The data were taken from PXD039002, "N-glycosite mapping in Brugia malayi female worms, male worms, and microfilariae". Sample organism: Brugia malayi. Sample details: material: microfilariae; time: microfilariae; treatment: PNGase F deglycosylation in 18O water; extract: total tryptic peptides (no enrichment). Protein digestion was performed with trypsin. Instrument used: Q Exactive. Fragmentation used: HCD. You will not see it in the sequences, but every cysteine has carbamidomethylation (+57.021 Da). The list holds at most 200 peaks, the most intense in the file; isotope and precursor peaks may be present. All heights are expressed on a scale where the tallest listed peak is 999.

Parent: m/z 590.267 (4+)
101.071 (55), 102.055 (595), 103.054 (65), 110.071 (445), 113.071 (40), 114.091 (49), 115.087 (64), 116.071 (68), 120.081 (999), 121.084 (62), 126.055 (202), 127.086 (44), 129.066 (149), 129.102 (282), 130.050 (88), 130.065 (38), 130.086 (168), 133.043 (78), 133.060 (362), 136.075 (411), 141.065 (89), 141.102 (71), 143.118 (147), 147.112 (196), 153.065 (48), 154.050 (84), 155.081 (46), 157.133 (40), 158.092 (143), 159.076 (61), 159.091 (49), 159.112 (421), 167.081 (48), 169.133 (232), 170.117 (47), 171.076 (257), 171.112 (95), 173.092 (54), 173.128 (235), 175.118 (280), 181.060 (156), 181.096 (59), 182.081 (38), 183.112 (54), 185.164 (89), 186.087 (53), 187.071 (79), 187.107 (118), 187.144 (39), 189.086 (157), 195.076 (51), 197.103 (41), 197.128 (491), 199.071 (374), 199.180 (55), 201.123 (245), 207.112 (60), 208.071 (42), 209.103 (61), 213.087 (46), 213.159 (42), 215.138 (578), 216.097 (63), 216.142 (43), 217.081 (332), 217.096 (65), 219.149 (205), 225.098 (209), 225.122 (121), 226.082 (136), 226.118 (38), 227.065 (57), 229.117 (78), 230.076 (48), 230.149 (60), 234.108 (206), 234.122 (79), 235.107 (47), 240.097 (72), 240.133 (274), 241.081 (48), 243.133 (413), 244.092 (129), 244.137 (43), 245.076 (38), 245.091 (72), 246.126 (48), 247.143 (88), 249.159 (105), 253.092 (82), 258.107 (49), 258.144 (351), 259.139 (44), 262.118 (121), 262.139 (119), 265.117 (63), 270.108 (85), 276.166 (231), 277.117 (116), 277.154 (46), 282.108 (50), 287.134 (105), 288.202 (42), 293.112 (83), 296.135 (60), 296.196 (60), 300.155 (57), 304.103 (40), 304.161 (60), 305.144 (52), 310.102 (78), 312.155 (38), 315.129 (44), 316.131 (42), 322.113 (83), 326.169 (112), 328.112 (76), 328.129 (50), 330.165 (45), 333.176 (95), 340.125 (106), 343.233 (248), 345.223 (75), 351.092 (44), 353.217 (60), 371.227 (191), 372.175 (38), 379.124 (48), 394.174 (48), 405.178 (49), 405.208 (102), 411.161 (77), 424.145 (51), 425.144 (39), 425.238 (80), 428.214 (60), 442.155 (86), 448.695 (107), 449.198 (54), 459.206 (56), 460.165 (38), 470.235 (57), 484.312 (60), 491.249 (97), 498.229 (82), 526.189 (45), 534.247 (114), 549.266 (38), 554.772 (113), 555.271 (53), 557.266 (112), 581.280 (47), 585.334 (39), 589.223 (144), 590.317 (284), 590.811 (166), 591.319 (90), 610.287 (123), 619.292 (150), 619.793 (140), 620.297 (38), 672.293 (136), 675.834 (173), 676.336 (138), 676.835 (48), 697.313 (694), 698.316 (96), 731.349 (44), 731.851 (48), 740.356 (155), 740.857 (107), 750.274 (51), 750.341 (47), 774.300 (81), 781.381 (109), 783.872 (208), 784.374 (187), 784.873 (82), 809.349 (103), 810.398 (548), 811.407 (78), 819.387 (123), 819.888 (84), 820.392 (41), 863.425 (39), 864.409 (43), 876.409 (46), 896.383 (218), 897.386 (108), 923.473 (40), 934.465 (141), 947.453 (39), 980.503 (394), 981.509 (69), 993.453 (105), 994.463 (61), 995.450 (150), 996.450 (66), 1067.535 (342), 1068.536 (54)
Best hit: ESENFNASEIEIVSHDSHADK [99%]
Chemical formula: C98H148N28O40 | Calculated mass: 2357.0408 Da | Bonds covered: 18 of 20 | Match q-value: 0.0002 | Measured neutral mass: 2357.039 Da | Order not fixed by the main ion series: E1-S2, E3-N4
Annotated peaks:
mz,ion
120.081,F immonium
102.055,a1
110.071,H immonium
199.071,b2-H2O
217.081,b2
129.102,y1-H2O
896.383,y8
783.872,y14^2+
147.112,y1
784.374,y14^2+ M+1
675.834,y12^2+
130.086,y1-NH3
189.086,a2
740.356,y13^2+
995.450,y9
619.292,y11^2+
619.793,y11^2+ M+1
676.336,y12^2+ M+1
672.293,y6
610.287,y11-H2O^2+
819.387,y15^2+
262.139,y2
554.772,y10^2+
557.266,y5
897.386,y8 M+1
740.857,y13^2+ M+1
448.695,y8^2+
340.125,int(SHD)
809.349,y7
333.176,y3
442.155,b4-H2O
819.888,y15^2+ M+1
322.113,int(SHD-H2O)
498.229,y9^2+
784.873,y14^2+ M+2
774.300,b7-H2O
411.161,int(DSHA)
328.112,b3-H2O
996.450,y9 M+1
121.084,F immonium M+1
296.135,int(SHA)
470.235,y4
459.206,int(SEIE)
449.198,y8^2+ M+1
555.271,y10^2+ M+1
405.178,y7^2+
731.851,y13-H2O^2+ M+1
676.835,y12^2+ M+2
876.409,y16^2+
330.165,int(SEI)
731.349,y13-H2O^2+
820.392,y15^2+ M+2
312.155,int(SEI-H2O)
372.175,int(EIE)
620.297,y11^2+ M+2
460.165,b4
Probably mixed in: ISGLIYEETR (2+), giving y1 175.118, b2 201.123, b3 258.144, y2 276.166, b4 371.227, y3 405.208, b5 484.312, y4 534.247, y5 697.313, y6 810.398, y8 980.503, y9 1067.535